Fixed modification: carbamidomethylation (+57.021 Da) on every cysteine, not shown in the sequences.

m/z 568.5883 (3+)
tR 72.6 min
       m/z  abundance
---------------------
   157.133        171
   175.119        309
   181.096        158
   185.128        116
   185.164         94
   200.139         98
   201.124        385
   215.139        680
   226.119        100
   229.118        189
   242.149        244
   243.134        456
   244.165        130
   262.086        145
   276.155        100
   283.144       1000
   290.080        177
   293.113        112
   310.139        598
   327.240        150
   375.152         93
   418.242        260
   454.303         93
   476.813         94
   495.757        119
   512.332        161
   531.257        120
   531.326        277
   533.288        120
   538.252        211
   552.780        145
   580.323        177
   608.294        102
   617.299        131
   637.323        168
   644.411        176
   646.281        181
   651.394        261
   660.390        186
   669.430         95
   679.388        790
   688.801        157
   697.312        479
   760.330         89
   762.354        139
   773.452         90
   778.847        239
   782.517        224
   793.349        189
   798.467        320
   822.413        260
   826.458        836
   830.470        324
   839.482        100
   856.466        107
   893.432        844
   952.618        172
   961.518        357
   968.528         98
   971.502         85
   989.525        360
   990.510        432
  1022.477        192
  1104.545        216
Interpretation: FYCENCGEIIKDR
Probability: 99%
Elemental formula: C72H110N20O24S2; Calculated mass: 1702.7443 Da; Bonds covered: 11 of 12; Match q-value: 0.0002; Measured neutral mass: 1702.743 Da; Peptide ends: one end was not made by the enzyme
Assignments:
mz,ion
175.12,y1
418.24,y3
531.33,y4
644.41,y5
773.45,y6
830.47,y7
990.51,y8
495.76,y8++
1104.55,y9
552.78,y9++
617.30,y10++
697.31,y11++
778.85,y12++
608.29,y10-H2O++
688.80,y11-NH3++
283.14,a2

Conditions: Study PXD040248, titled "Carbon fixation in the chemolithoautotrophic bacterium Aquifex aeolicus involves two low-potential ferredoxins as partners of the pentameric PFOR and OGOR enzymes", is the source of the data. Derived from Aquifex aeolicus. The sample: strain: VF5; material: cells; medium: SME mineral medium with thiosulfate under H2/CO2; time: late exponential phase; extract: total protein extract (5% SDS), S-Trap digestion. Protease for the digest: trypsin. Instrument and fragmentation method: Q Exactive, HCD.